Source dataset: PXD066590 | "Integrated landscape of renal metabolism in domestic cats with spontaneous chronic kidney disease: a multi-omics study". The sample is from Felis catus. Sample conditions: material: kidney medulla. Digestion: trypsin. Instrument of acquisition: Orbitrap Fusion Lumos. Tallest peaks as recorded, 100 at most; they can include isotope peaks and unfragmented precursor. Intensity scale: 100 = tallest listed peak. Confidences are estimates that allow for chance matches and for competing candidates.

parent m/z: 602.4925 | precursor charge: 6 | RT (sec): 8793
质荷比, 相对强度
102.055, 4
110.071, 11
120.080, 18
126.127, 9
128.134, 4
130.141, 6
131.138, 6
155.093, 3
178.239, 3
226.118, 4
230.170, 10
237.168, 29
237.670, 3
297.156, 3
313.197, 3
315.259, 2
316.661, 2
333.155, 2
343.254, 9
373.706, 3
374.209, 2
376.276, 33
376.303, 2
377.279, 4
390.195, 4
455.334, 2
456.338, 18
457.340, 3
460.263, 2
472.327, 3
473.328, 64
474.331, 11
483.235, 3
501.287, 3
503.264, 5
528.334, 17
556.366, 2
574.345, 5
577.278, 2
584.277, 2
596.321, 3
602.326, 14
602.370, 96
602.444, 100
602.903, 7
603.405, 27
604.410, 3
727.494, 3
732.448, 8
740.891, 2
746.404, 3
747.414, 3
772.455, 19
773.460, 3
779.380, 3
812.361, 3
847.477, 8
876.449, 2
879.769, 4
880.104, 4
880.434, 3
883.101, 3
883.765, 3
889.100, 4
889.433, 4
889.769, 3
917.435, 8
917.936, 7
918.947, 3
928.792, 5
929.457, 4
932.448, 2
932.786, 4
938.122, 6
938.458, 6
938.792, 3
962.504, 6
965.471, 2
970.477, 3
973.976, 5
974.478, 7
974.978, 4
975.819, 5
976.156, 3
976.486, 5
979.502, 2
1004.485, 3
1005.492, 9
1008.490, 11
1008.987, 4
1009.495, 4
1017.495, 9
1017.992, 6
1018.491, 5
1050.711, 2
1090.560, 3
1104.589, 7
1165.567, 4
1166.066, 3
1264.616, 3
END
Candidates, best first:
- (+229.16)-IIFEDDQC(+57.02)LAFHDISPQAPTHFLVIPK(+229.16) - confident
Modified residues: a TMT 6/10/11-plex tag on the N-terminus, carbamidomethylation on C8 and a TMT 6/10/11-plex tag on K27 | Error: +0.2 ppm | Cleavages seen: 16 of 26 | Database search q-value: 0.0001 | Neutral mass: 3608.911 Da | Order not fixed by the main ion series: F3-E4, C8-D13, P16-A18, P19-T20, V24-I25
Peak identities:
* 473.328 = y_2+
* 376.276 = y_1+
* 237.168 = y_2++
* 120.080 = Imm-F
* 456.338 = b_2+
* 474.331 = y_2+ M+1
* 110.071 = Imm-H
* 1008.490 = b_15-H2O++
* 230.170 = whole tag
* 1017.495 = b_15++
* 126.127 = tag reporter
* 343.254 = b_1+
* 917.435 = b_13++
* 732.448 = b_4+
* 847.477 = b_5+
* 974.478 = b_14++ M+1
* 917.936 = b_13++ M+1
* 938.458 = b_22+++ M+1
* 938.122 = b_22+++
* 130.141 = tag reporter
* 1017.992 = b_15++ M+1
* 131.138 = tag reporter
* 962.504 = b_6+
* 973.976 = b_14++
* 1018.491 = b_15++ M+2
* 976.486 = b_23+++ M+2
* 975.819 = b_23+++
* 889.433 = b_21+++ M+1
* 1165.567 = b_18++
* 1008.987 = b_15-H2O++ M+1
* 889.100 = b_21+++
* 1009.495 = b_15-H2O++ M+2
* 128.134 = tag reporter
* 102.055 = Imm-E
* 377.279 = y_1+ M+1
* 226.118 = internal PQ
* 974.978 = b_14++ M+2
* 1264.616 = b_20++
* 1166.066 = b_18++ M+1
* 938.792 = b_22+++ M+2
* 237.670 = y_2++ M+1
* 457.340 = b_2+ M+1
* 596.321 = internal PTHFL
* 976.156 = b_23+++ M+1
* 483.235 = internal PTHF
* 1090.560 = b_7+
* 297.156 = internal PQA
* 889.769 = b_21+++ M+2
* 965.471 = b_14-NH3++
* 315.259 = a_1+